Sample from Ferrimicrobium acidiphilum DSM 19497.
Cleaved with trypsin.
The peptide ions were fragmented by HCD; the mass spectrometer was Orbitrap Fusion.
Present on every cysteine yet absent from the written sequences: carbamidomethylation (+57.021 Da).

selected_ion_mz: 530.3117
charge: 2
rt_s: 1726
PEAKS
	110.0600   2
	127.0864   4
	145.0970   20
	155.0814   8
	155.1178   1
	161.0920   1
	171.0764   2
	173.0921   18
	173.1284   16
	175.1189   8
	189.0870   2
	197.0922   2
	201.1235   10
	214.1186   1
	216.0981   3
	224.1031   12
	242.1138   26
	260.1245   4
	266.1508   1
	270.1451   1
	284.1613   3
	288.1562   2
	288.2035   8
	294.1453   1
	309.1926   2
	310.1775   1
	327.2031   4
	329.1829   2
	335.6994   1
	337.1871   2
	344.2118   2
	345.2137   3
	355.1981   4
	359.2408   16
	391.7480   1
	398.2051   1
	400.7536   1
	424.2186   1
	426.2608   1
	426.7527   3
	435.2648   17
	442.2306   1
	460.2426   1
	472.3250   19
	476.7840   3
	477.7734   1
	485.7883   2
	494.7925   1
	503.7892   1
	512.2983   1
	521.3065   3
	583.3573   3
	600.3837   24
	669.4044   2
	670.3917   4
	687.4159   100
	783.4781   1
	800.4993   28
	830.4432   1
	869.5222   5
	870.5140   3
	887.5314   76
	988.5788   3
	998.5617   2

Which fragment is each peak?
y1 +R	175.1189
y2 +L	288.2035
y3 +A	359.2408
y4 +L	472.3250
y5 +Q	600.3837
y6 +S	687.4159
y6²⁺	344.2118
y7 +L	800.4993
y7²⁺	400.7536
y8 +S	887.5314
y9 +T	988.5788
y9²⁺	494.7925
b2 +AT	173.0921
b3 +S	260.1245
b5 +LS	460.2426
y5-NH3	583.3573
y6-H2O	669.4044
y6-NH3	670.3917
y6-NH3²⁺	335.6994
y7-NH3	783.4781
y7-H2O²⁺	391.7480
y8-H2O	869.5222
y8-NH3	870.5140
y8-H2O²⁺	435.2648
y9-H2O²⁺	485.7883
b2-H2O	155.0814
b3-H2O	242.1138
b4-H2O	355.1981
b5-H2O	442.2306
a2	145.0970
p-H2O²⁺	521.3065
int(TS-CO)	161.0920
int(TS-H2O)	171.0764
int(SL-CO)	173.1284
int(TS)	189.0870
int(SL)	201.1235
int(SQ)	216.0981
int(SLS-H2O)	270.1451
int(SLS)	288.1562
int(LSQ)	329.1829

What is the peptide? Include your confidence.
ATSLSQLALR 0.99

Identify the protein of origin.
Leucine-specific-binding protein (livK, A0A0D8FQH3), residues 350 to 359.

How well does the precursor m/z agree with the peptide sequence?
The calculated m/z equals 530.3115; accordingly, the error equals +0.4 ppm.